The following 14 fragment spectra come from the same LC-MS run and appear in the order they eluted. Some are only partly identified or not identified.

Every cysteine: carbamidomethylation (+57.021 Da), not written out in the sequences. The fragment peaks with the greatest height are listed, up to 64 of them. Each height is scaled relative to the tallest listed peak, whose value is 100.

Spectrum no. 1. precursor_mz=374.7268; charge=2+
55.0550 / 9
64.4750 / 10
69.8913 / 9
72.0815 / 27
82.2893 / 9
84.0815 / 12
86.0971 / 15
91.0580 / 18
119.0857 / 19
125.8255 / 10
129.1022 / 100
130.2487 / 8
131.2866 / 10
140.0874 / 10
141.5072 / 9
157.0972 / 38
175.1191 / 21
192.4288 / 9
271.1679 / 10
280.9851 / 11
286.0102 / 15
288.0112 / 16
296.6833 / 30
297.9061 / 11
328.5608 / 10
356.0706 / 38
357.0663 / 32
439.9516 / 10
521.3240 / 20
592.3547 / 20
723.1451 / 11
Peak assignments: a2 = 129.1022, b2 = 157.0972, y5^2+ = 296.6833, V immonium = 72.0815, y1 = 175.1191, y4 = 521.3240, y5 = 592.3547, K-NH3 immonium = 84.0815
Candidates, best first: {"GVAFAKR": "30%", "none of these": "70%"}

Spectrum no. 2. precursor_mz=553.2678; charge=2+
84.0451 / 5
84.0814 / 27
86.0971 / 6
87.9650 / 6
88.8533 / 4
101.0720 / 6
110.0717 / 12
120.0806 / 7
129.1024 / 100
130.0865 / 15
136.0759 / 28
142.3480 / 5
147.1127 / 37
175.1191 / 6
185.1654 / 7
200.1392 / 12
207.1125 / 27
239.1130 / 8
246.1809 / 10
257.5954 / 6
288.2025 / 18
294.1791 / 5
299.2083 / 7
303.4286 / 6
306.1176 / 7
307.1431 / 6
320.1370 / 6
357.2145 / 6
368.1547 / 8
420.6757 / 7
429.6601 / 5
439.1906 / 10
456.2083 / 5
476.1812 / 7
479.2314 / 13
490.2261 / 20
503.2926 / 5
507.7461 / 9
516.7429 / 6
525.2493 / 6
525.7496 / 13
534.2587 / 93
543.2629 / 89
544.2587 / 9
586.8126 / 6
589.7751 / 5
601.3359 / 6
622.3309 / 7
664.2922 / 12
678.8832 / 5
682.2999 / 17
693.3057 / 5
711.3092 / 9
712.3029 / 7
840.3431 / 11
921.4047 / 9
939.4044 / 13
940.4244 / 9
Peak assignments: no assignments
Candidates, best first: unidentified

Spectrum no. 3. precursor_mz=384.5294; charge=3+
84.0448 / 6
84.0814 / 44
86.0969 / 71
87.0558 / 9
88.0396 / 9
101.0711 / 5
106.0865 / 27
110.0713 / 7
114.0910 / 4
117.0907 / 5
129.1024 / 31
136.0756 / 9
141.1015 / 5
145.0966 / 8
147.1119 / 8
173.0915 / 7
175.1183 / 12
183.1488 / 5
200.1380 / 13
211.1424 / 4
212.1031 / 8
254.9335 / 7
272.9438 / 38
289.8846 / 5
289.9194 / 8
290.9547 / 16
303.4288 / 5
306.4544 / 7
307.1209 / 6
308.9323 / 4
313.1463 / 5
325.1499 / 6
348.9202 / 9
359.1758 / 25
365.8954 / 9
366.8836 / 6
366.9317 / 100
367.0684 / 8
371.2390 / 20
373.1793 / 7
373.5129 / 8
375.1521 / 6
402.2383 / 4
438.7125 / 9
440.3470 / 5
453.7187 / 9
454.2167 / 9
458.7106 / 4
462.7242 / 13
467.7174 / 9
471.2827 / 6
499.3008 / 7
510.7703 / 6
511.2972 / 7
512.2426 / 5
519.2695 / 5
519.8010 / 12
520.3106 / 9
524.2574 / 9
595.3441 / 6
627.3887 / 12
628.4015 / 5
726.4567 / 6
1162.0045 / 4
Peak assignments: no assignments
Candidates, best first: no confident match

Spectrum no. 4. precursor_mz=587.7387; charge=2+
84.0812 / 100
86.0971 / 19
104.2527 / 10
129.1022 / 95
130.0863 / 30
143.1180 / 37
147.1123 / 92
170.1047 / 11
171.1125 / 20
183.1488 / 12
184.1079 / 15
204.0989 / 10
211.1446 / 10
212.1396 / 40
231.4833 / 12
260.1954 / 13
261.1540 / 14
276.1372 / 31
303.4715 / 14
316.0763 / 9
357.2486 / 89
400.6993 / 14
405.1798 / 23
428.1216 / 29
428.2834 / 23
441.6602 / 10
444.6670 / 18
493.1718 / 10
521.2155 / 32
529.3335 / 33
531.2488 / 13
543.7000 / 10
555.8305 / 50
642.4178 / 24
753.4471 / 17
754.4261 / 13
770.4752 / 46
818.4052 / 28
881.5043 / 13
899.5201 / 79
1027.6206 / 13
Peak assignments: no assignments
Candidates, best first: unassigned
Part of the spectrum fits: M(ox)KEQITAPIK, 2+, precursor 587.83. Ions: y1 = 147.1123, y2 = 260.1954, b2 = 276.1372, y3 = 357.2486, b3 = 405.1798, y4 = 428.2834, y5 = 529.3335, y6 = 642.4178, y7 = 770.4752, b7 = 818.4052, y8 = 899.5201, y9 = 1027.6206

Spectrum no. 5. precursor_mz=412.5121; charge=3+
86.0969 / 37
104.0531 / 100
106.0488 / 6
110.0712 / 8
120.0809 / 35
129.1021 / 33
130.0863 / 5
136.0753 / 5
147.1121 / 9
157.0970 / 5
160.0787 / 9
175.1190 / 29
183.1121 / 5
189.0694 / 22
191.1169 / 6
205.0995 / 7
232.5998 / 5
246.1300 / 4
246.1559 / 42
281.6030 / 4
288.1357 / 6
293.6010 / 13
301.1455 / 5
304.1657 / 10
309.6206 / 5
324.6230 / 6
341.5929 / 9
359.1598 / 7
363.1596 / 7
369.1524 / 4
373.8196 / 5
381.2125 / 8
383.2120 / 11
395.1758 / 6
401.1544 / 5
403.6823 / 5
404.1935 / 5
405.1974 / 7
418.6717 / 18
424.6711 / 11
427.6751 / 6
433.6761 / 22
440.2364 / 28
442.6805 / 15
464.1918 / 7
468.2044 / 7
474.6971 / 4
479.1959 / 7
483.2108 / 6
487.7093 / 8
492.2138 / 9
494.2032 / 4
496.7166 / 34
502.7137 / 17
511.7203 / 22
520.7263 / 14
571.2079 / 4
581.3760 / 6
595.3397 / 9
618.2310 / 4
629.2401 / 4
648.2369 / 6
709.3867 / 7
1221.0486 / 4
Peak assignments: no assignments
Candidates, best first: unknown

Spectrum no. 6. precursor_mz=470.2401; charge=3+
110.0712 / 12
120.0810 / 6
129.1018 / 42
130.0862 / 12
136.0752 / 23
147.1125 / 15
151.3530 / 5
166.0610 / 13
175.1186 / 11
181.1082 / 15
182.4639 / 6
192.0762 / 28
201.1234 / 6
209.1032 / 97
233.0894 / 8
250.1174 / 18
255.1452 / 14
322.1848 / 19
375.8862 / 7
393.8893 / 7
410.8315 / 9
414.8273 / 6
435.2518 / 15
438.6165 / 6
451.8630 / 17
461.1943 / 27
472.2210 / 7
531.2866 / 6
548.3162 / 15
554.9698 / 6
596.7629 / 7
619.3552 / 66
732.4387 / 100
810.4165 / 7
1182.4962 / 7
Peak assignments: no assignments
Candidates, best first: no peptide assigned

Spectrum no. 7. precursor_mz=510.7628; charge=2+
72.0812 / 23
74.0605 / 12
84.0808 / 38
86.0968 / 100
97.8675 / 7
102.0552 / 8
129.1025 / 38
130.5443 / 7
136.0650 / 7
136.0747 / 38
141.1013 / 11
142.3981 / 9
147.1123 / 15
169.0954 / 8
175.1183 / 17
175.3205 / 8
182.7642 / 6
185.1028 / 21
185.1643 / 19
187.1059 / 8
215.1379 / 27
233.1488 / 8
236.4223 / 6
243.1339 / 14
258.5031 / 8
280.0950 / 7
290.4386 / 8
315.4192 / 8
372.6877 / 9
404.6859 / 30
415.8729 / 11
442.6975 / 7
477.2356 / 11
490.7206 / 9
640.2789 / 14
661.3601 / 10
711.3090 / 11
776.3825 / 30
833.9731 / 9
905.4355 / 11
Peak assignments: no assignments
Candidates, best first: not identified

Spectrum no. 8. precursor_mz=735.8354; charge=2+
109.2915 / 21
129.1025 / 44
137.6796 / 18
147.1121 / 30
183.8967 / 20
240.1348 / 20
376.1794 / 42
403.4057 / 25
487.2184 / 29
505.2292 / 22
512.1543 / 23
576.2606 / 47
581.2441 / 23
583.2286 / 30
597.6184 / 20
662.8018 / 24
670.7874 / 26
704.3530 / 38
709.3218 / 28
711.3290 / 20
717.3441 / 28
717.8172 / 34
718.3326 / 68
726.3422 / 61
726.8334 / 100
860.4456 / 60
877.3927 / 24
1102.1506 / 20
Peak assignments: no assignments
Candidates, best first: not identified

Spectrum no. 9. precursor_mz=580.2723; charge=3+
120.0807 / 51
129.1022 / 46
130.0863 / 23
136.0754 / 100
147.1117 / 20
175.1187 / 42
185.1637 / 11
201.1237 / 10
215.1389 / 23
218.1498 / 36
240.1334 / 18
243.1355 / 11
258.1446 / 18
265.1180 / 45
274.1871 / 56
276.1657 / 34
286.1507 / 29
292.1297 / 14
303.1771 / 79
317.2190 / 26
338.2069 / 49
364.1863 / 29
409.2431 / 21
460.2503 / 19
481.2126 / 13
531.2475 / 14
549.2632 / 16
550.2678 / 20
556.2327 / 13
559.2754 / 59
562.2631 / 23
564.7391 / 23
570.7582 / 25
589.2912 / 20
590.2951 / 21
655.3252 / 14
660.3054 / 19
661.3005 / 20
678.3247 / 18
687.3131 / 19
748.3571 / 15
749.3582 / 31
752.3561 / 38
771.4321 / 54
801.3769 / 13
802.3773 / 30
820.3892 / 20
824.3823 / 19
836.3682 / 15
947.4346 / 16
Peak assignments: no assignments
Candidates, best first: not identified

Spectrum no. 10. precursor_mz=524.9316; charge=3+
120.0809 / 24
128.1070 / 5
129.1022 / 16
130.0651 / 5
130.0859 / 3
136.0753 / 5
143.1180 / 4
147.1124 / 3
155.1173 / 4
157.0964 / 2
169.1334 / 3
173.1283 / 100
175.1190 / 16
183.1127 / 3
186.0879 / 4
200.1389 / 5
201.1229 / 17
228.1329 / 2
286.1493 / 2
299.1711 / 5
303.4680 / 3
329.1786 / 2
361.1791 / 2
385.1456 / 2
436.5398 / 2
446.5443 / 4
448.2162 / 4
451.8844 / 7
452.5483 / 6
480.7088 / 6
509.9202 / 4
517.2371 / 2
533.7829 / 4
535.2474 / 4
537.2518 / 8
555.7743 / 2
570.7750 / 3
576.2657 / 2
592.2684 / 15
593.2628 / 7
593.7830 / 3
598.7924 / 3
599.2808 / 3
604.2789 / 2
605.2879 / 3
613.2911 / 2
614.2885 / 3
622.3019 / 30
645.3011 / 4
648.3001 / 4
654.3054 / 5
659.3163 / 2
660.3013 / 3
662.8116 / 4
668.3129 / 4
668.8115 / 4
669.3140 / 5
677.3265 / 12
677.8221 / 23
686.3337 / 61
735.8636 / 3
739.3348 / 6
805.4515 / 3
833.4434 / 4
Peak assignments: no assignments
Candidates, best first: unassigned

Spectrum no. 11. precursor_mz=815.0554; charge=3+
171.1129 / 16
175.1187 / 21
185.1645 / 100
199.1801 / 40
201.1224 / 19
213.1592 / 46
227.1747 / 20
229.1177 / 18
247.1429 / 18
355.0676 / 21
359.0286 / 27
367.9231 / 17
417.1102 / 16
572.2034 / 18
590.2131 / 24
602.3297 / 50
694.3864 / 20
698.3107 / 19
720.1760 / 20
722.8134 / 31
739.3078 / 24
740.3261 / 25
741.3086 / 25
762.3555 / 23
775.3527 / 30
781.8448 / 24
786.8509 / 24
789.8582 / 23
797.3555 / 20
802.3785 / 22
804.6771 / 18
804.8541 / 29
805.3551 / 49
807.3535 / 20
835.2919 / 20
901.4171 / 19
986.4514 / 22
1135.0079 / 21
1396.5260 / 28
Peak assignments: no assignments
Candidates, best first: not identified

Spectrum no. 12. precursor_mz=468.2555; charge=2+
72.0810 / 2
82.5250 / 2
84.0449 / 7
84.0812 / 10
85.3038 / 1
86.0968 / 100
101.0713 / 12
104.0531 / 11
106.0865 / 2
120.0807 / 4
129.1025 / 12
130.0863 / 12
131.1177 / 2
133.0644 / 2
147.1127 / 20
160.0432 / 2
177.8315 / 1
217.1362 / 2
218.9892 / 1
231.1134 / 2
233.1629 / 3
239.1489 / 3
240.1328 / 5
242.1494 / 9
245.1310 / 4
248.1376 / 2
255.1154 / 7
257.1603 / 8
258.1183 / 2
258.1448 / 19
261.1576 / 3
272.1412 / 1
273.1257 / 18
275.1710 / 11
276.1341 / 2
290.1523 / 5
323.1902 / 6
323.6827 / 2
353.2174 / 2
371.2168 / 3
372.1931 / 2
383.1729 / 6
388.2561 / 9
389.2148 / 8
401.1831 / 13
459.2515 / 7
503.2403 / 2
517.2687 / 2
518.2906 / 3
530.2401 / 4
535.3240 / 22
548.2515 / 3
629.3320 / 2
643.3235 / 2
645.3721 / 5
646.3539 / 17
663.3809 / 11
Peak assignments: L/I immonium = 86.0968, y1 = 147.1127, y2-NH3 = 258.1448, y1-NH3 = 130.0863, Q immonium = 101.0713, y1-H2O = 129.1025, M immonium = 104.0531, y2 = 275.1710, K-NH3 immonium = 84.0812, int IQ = 242.1494, y3 = 388.2561, y2-H2O = 257.1603, prec-H2O^2+ = 459.2515, Q-NH3 immonium = 84.0449, b4-H2O = 530.2401, F immonium = 120.0807, b4 = 548.2515, b5-H2O = 643.3235
Candidates, best first: {"(ac)-MFNLIQK": "35%", "none of these": "65%"}

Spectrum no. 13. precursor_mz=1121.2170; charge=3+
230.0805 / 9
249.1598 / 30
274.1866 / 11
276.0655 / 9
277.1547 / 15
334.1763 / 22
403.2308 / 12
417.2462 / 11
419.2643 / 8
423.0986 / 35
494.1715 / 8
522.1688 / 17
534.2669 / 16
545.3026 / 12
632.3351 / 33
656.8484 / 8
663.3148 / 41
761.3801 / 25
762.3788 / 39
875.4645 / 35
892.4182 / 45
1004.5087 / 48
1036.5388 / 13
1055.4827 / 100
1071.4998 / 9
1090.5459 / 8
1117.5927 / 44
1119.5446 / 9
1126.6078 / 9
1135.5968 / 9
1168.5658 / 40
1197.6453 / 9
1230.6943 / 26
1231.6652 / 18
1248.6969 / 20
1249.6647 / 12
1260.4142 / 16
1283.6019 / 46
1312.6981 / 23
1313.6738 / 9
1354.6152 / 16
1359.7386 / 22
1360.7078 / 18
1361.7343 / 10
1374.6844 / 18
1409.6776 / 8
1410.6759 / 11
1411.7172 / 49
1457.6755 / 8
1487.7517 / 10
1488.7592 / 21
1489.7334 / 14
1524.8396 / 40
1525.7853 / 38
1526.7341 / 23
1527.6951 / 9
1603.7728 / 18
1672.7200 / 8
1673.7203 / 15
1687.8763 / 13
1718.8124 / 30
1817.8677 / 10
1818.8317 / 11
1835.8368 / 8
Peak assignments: no assignments
Candidates, best first: unidentified
Part of the spectrum fits: CDM(ox)VDDEELLELVEMEVR, 2+, precursor 1120.49. Ions: y2 = 274.1866, b2 = 276.0655, y3 = 403.2308, b3 = 423.0986, b4 = 522.1688, y4 = 534.2669, y5 = 663.3148, y6 = 762.3788, y7 = 875.4645, y8 = 1004.5087, y9 = 1117.5927, y12 = 1488.7592, y14 = 1718.8124

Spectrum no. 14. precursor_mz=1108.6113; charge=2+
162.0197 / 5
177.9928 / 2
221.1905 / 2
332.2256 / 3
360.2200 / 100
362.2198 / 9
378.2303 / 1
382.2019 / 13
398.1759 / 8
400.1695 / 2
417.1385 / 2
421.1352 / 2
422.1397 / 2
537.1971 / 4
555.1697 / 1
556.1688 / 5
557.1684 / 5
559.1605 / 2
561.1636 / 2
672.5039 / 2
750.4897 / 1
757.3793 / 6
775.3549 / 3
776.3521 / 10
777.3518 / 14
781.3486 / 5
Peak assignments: no assignments
Candidates, best first: no peptide assigned

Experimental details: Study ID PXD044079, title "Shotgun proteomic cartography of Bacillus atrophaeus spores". The sample analysed here came from Bacillus atrophaeus ATCC 9372. Digestion protease: trypsin. Instrument for these spectra: Q Exactive HF.